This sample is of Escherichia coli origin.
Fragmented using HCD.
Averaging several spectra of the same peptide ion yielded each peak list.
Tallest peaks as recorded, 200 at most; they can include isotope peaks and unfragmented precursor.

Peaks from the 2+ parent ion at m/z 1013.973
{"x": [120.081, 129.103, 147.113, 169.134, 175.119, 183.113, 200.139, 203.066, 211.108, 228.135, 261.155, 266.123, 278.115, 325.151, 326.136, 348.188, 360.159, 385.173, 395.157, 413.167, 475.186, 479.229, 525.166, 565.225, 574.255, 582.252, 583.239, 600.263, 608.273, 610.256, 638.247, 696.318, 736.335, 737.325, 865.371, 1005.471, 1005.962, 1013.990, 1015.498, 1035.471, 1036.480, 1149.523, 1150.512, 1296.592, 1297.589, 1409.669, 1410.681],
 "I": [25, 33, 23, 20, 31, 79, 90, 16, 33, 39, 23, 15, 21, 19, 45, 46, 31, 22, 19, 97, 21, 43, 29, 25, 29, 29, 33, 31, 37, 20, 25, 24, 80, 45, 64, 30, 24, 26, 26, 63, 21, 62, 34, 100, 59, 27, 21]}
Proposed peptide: QVDSSTIFNGIEGAEMSNK (99%)
PTMs: none
Molecular formula: C84H135N23O33S
Theoretical neutral mass: 2025.9313 Da
Intensity explained: 68%
Marked peaks: 120.081 immonium F | 129.103 y1-18 | 147.113 y1 | 200.139 a2 | 203.066 DS internal | 211.108 b2-17 | 228.135 b2 | 261.155 y2 | 325.151 b3-18 | 326.136 b3-17 | 348.188 y3 | 413.167 b4-17 | 479.229 y4 | 600.263 b6-18 | 608.273 y5 | 736.335 y7 | 865.371 y8 | 1005.471 parent-17^2+ | 1005.962 parent-17^2+ M+1 | 1035.471 y10 | 1036.480 y10 M+1 | 1149.523 y11 | 1150.512 y11 M+1 | 1296.592 y12 | 1297.589 y12 M+1 | 1409.669 y13 | 1410.681 y13 M+1